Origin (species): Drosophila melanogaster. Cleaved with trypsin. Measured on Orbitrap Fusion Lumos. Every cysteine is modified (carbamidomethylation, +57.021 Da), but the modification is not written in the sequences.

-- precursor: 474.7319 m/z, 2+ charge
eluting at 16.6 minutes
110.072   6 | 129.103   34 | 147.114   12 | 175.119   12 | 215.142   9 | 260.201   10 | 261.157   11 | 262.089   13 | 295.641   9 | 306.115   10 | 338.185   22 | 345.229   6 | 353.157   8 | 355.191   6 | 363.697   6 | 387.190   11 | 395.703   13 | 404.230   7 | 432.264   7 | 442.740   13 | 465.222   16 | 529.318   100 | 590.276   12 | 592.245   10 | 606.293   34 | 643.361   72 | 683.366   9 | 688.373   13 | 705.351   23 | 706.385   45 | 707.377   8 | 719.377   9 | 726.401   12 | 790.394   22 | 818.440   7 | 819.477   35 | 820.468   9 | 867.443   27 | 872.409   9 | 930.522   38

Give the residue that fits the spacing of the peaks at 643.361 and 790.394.
Observed difference: 147.033. Matching residue: methionine (M) with oxidation. Residue mass: 147.035.

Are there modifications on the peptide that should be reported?
Yes. To report: oxidation on M3.

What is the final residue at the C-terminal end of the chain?
R, arginine.

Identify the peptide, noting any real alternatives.
SAM(+15.99)NPSGIR
How sure: 99%
Other contenders: nothing close

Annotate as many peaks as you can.
y1 (175.119) | b3 (306.115) | y3 (345.229) | y7-NH3++ (387.190) | y7++ (395.703) | y4 (432.264) | parent-CH4SO++ (442.740) | y5 (529.318) | y6 (643.361) | y7-CH4SO (726.401) | y7 (790.394)

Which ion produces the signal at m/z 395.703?
m/z 395.703, ion y7++, the last 7 residues (MNPSGIR), charge 2+.

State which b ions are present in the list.
b3.

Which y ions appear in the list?
y1, y3, y4, y5, y6 and y7.